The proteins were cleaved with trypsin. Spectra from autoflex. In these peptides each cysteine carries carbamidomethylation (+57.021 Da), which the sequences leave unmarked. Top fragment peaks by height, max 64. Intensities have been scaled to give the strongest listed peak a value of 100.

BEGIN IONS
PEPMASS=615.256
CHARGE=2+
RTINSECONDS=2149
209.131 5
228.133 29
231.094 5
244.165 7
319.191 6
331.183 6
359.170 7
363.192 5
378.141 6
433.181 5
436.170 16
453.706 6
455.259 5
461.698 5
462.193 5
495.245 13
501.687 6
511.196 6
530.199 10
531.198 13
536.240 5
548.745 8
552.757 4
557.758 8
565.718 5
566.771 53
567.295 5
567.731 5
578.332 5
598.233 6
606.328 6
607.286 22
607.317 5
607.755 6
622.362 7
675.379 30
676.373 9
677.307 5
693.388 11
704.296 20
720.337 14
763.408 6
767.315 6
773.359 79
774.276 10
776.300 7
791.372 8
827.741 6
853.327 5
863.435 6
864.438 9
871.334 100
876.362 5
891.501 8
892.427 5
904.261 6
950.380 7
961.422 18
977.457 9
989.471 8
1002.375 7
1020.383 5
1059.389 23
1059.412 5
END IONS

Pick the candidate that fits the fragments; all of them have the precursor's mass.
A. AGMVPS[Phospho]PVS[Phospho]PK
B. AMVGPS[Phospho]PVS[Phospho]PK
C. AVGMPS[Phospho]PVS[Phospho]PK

Select C (AVGMPS[Phospho]PVS[Phospho]PK).

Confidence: confident, 99%
Ion assignments: 244.165 is y2+ | 607.286 is y5+ | 774.276 is y6+ | 871.334 is y7+ | 436.170 is y7++ | 1002.375 is y8+ | 501.687 is y8++ | 1059.389 is y9+ | 530.199 is y9++ | 228.133 is b3+ | 359.170 is b4+ | 773.359 is y7-H3PO4+ | 853.327 is y7-H2O+ | 961.422 is y9-H3PO4+